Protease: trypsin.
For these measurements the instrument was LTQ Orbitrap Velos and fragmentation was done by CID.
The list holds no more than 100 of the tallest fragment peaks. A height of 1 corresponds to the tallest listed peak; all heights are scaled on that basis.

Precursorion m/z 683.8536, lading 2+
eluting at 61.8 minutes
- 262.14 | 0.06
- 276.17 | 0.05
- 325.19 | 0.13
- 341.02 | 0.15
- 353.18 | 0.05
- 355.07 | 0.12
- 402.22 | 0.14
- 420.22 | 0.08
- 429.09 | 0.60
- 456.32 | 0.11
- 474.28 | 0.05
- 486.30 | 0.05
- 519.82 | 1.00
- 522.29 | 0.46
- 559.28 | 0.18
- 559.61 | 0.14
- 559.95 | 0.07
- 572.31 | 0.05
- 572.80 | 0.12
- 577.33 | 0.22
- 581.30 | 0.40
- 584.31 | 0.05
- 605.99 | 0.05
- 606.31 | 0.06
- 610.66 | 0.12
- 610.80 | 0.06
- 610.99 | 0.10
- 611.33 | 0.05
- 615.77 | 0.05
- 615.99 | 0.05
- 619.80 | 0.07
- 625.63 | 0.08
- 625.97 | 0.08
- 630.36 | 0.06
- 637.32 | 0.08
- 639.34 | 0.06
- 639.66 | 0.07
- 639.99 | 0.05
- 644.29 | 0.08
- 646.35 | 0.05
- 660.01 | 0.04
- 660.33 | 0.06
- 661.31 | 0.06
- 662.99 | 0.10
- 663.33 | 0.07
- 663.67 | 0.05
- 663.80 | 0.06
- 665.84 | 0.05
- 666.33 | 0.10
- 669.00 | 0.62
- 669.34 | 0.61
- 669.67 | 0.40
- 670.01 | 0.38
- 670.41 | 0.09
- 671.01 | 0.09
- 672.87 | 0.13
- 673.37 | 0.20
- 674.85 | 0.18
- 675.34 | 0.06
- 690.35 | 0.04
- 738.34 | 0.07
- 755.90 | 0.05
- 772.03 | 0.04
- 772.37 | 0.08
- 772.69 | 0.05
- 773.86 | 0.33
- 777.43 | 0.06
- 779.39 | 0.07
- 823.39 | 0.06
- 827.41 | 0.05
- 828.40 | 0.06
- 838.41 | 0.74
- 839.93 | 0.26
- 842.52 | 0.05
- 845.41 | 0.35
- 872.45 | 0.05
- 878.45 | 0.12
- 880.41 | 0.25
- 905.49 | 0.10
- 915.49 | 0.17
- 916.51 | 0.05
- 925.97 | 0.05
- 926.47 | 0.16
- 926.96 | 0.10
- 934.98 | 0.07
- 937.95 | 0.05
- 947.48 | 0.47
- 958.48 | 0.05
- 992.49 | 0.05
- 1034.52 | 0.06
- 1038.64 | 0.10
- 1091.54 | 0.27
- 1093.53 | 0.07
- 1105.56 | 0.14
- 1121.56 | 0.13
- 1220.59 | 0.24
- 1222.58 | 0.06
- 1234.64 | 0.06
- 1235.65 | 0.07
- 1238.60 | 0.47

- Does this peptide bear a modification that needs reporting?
  The answer is no.

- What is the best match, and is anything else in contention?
  KFGSPAAADFIDK
Estimated confidence: 0.99

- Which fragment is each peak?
    262.14 y(2)+
  522.29 y(4)+
  637.32 y(5)+
  779.39 y(7)+
  947.48 y(9)+
  1034.52 y(10)+
  1091.54 y(11)+
  1238.60 y(12)+
  619.80 y(12)++
  276.17 b(2)+
  420.22 b(4)+
  845.41 b(9)+
  992.49 b(10)+
  1105.56 b(11)+
  1220.59 b(12)+
  610.80 b(12)++
  690.35 y(6)-H2O+
  402.22 b(4)-H2O+
  827.41 b(9)-H2O+
  674.85 parent-H2O++
  675.34 parent-NH3++

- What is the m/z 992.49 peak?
  It is b(10)+ at m/z 992.49: the first 10 residues (KFGSPAAADF), charge 1+.

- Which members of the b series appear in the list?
  b2, b4, b9, b10, b11 and b12.

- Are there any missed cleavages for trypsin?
  The count is 1, after K1.

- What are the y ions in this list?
  y2, y4, y5, y7, y9, y10, y11 and y12.